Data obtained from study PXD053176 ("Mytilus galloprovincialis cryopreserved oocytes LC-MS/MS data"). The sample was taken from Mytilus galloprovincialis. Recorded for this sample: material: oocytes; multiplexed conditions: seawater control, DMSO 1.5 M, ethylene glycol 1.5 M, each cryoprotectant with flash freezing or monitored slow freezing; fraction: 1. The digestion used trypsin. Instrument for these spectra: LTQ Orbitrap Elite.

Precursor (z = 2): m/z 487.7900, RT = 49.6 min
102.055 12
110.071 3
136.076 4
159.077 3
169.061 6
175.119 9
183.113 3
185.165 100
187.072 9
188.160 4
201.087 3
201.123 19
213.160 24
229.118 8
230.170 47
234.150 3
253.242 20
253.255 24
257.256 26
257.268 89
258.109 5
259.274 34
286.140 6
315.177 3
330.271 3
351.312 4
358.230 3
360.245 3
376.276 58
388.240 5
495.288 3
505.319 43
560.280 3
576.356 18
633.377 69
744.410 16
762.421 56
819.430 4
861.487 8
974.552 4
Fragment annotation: 376.276 is y(1) | 505.319 is y(2) | 576.356 is y(3) | 633.377 is y(4) | 762.421 is y(5) | 861.487 is y(6) | 213.160 is b(2) | 744.410 is y(5)-H2O | 185.165 is a(2) | 159.077 is int. EG-CO | 169.061 is int. EG-H2O | 187.072 is int. EG | 201.087 is int. AE | 201.123 is int. VE-CO | 229.118 is int. VE | 258.109 is int. EGA | 286.140 is int. VEG | 102.055 is E immonium | 230.170 is whole tag
Interpretation: IVEGAEK(tmt)
Conf.: 99%
Alternative assignments: none close
Modifications: a TMT 6/10/11-plex tag on K7 | Elemental formula: C40[13C]4H76N9[15N]O14 | Calculated mass: 973.5647 Da | Precursor error: +0.8 ppm | Cleavages seen: 6 of 6 | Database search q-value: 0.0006 | Source protein: Cytochrome c oxidase subunit 5b (MGAL_10B081062, A0A8B6G2D2)